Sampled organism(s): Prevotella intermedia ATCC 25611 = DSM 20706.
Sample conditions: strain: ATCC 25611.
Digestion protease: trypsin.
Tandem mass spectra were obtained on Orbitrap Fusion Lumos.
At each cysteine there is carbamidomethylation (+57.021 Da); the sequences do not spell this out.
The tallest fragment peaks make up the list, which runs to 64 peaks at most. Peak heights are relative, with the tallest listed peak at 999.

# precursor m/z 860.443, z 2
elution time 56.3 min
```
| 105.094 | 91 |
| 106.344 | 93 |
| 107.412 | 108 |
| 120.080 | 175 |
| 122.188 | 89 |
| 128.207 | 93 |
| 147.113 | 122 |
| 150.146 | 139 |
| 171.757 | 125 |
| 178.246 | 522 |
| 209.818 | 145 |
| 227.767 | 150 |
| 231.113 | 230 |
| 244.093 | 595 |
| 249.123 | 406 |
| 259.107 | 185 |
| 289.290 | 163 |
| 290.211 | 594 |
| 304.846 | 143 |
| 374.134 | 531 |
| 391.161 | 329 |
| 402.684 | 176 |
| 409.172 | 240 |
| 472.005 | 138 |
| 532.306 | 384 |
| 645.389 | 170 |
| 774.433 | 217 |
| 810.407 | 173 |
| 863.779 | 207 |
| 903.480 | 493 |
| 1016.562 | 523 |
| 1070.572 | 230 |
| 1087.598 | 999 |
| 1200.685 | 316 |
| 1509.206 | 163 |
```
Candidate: EFDQIALEELANSIK
Chance of being right: 0.99
Modifications: none; Chemical formula: C76H122N18O27; Matched intensity: 60%; Observed mass: 1718.871 Da; Order not fixed by the main ion series: E1-Q4, A11-I14
Identified fragments: 147.113 is y1, 532.306 is y5, 645.389 is y6, 774.433 is y7, 903.480 is y8, 1016.562 is y9, 1087.598 is y10, 1200.685 is y11, 1070.572 is y10-NH3, 259.107 is b2-H2O, 374.134 is b3-H2O, 249.123 is a2, 244.093 is int. DQ, 391.161 is int. FDQ, 120.080 is immonium F